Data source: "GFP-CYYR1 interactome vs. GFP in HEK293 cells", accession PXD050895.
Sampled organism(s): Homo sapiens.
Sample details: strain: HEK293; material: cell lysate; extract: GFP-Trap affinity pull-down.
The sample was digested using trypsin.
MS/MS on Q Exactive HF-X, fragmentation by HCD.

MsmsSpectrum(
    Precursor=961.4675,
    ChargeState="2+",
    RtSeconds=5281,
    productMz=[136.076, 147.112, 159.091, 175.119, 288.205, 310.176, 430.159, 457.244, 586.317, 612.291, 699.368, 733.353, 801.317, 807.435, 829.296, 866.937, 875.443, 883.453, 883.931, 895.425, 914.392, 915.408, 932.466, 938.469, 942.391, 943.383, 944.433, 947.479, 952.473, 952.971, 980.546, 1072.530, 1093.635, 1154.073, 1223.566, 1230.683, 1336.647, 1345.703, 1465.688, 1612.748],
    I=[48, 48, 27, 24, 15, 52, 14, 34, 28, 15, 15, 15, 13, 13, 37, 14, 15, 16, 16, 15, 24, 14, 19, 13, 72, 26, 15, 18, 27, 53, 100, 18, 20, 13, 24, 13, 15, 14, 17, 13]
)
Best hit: GDQEFDHLPALLEFYK [very high, 99%]
Modifications: none
Calculated mass: 1920.9258 Da
Precursor error: -2.8 ppm
Matched intensity: 66%
Bonds covered: 11 of 15
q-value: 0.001
Protein match: Crk-like protein (CRKL, P46109)
Neutral mass: 1920.920 Da
Marked peaks:
m/z 147.112: y1+
m/z 310.176: y2+
m/z 457.244: y3+
m/z 699.368: y5+
m/z 980.546: y8+
m/z 1093.635: y9+
m/z 1230.683: y10+
m/z 1345.703: y11+
m/z 875.443: y14++
m/z 430.159: b4+
m/z 942.391: b8+
m/z 1223.566: b11+
m/z 612.291: b11++
m/z 1336.647: b12+
m/z 1465.688: b13+
m/z 733.353: b13++
m/z 1612.748: b14+
m/z 866.937: y14-NH3++
m/z 914.392: a8+
m/z 952.473: p-H2O++
m/z 136.076: Imm-Y
m/z 952.971: p-H2O++ iso1